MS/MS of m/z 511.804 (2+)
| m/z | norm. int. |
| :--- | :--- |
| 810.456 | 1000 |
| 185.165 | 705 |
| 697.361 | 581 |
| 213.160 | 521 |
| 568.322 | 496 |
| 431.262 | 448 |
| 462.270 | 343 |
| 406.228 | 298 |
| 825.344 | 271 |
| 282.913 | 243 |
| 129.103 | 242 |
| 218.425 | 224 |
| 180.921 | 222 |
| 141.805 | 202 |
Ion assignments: 431.262 y4, 568.322 y5 +H, 697.361 y6 +E, 810.456 y7 +I, 462.270 y8^2+ +L, 213.160 b2 +VL, 129.103 y1-H2O, 185.165 a2
Match: VLIEHGQVK
Confidence: 0.99
Competing matches: nothing close
Modifications: none | Chemical formula: C46H79N13O13 | Monoisotopic mass: 1021.5920 Da | Bond coverage: 5 of 8 | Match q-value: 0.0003 | Protein match: UDP-N-acetylglucosamine 1-carboxyvinyltransferase (murA, A0A4P9CA44) | Protein positions: 139-147 | Residues the ladder does not order: G6-K9

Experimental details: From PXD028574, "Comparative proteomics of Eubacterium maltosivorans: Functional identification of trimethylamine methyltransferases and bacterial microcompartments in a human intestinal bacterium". The origin of the sample is Eubacterium maltosivorans. Conditions of this sample: material: cells; medium: basal medium with 2.5 g/L peptone and 2.5 g/L yeast extract; treatment: carnitine; dose: 20 mM; time: late exponential phase. enzyme=trypsin. Fragmentation: HCD; instrument: Orbitrap Exploris 480.